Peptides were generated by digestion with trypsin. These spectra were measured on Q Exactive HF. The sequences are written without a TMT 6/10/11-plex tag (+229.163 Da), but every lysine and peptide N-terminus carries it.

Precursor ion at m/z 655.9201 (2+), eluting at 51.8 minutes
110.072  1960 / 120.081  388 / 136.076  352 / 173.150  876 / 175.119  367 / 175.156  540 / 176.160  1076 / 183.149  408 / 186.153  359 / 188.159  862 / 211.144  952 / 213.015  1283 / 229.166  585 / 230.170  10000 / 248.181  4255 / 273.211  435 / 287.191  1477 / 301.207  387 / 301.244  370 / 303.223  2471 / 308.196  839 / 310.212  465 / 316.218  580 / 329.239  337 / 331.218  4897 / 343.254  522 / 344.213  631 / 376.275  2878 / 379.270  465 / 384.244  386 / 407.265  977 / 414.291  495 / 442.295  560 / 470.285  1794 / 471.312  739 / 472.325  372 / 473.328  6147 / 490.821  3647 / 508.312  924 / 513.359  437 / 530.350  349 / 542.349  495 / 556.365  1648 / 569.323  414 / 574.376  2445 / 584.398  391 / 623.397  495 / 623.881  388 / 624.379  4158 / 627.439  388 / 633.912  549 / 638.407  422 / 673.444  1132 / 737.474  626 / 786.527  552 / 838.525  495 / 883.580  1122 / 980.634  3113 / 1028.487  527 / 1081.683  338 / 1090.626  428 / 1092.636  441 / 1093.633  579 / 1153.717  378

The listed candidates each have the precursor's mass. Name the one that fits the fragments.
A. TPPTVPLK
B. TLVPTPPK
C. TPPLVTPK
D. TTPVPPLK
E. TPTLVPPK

C

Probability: 99%
Annotated peaks: y1 = 376.275 | y2 = 473.328 | y3 = 574.376 | y4 = 673.444 | y5 = 786.527 | y6 = 883.580 | y6^2+ = 442.295 | y7 = 980.634 | y7^2+ = 490.821 | b1 = 331.218 | b4 = 638.407 | b5 = 737.474 | b6 = 838.525 | y3-H2O = 556.365 | a1 = 303.223 | int(PL-CO) = 183.149 | int(PL) = 211.144 | int(PPL) = 308.196 | int(PLV) = 310.212 | int(PPLV) = 407.265 | int(PPLVT) = 508.312 | intact tag = 230.170